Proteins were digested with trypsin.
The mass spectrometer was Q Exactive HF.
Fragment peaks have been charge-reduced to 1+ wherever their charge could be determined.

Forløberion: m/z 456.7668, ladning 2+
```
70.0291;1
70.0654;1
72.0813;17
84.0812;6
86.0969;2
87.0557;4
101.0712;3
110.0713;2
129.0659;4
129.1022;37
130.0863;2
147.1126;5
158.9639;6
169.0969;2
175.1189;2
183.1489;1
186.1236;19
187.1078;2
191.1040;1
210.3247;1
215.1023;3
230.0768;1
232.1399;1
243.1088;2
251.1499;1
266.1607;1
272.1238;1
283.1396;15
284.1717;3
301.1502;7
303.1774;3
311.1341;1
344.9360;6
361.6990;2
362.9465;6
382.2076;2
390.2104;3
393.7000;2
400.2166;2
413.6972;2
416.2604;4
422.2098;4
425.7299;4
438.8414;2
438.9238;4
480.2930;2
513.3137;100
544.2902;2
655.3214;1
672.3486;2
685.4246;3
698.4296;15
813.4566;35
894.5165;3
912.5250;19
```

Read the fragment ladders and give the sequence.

Neutral mass 911.519 Da (precursor m/z 456.7668, 2+).

y series, C-terminal end first, starting from the mass of water plus a proton (19.018):
y1 175.1189: +156.1011 = R
y2 232.1399: +57.0210 = G
y3 303.1774: +71.0375 = A
y4 416.2604: +113.0830 = L/I
y5 513.3137: +97.0533 = P
y7 698.4296: +185.1159 = a gap, perhaps G + K
y8 813.4566: +115.0270 = maybe D
Delta mass, final y ion to intact peptide (MH+): 99.07 = V

b ladder, read from the N-terminal end, beginning with a proton (1.007):
b2 215.1023: +214.0950 = a gap, perhaps D + V
b3 272.1238: +57.0215 = G
b4 400.2166: +128.0928 = K

Partial sequence: V{115.0270}GKPLAGR. L is written for L/I.

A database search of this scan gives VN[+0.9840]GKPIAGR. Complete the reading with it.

115.0270 = N[+0.9840] (calculated 115.027)
The peptide's calculated mass is 911.519 Da.

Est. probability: 99%
Peaks accounted for: imm(P) (70.07), imm(V) (72.08), imm(K-NH3) (84.08), imm(L/I) (86.10), internal AG-CO (101.07), internal AG (129.07), y1 (175.12), internal GK (186.12), a2 (187.11), b2 (215.10), y2 (232.14), b3 (272.12), internal N[+0.9840]GK (301.15), y3 (303.18), b4-H2O (382.21), b4 (400.22), y4 (416.26), y5 (513.31), y7 (698.43), y8 (813.46), precursor (912.53)